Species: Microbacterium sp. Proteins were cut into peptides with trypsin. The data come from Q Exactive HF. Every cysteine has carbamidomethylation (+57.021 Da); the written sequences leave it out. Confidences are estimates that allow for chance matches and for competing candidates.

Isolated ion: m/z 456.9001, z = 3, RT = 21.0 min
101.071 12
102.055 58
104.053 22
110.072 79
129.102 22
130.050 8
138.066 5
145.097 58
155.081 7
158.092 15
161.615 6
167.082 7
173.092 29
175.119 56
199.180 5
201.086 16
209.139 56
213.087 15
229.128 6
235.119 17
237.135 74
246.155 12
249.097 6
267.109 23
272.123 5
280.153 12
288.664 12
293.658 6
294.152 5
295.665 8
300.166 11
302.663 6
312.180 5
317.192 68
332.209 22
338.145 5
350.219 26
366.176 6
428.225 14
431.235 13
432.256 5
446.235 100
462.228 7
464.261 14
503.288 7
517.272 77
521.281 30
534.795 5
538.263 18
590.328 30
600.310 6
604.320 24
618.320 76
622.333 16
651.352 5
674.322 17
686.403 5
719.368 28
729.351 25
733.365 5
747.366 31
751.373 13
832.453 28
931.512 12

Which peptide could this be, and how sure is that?
HVINGTETAEAAR - 99%

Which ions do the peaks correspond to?
102.055,immonium E
110.072,immonium H
158.092,y1-NH3
175.119,y1
201.086,internal-AE
209.139,a2
229.128,y2-NH3
237.135,b2
246.155,y2
272.123,internal-AEA
300.166,y3-NH3
302.663,b6-H2O++
317.192,y3
332.209,b3-H2O
350.219,b3
428.225,y4-H2O
446.235,y4
462.228,b9++
464.261,b4
517.272,y5
521.281,b5
600.310,y6-H2O
604.320,b6-H2O
618.320,y6
622.333,b6
729.351,y7-H2O
733.365,b7-H2O
747.366,y7
751.373,b7
Probably mixed in: TAEHVIESAERK (3+), giving b2 173.092, y3 432.256, b5 538.263, y5 590.328, y6 719.368, y7 832.453